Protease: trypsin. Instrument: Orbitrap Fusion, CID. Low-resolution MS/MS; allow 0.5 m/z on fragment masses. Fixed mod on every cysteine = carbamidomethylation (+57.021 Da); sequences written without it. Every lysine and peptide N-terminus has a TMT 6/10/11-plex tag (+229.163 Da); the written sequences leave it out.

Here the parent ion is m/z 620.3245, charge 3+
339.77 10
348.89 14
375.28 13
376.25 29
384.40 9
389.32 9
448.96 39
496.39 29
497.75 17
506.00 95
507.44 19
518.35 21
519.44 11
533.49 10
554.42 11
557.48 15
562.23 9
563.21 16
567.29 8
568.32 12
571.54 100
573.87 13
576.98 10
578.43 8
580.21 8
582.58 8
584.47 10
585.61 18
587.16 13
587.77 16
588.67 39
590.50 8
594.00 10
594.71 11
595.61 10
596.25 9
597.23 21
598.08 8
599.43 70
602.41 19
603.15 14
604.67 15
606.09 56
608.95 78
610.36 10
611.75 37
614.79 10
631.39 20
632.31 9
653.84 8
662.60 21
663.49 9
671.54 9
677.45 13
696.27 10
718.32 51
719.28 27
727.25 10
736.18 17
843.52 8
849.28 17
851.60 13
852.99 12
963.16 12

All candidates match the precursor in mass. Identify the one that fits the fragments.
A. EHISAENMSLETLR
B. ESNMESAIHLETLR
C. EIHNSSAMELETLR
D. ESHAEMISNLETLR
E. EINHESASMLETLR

Answer: A, EHISAENMSLETLR. Number of matched b and y ions: 18 for A, 8 for B, 9 for C, 9 for D and 9 for E.

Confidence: 99%
Assignments: 389.32 y3 +TLR; 518.35 y4 +E; 631.39 y5 +L; 718.32 y6 +S; 849.28 y7 +M; 582.58 y10++ +AEN; 696.27 b4; 348.89 b4++; 384.40 b5++ +A; 448.96 b6++ +E; 506.00 b7++ +N; 571.54 b8++ +M; 671.54 b10++ +SL; 632.31 y5 isotope; 719.28 y6 isotope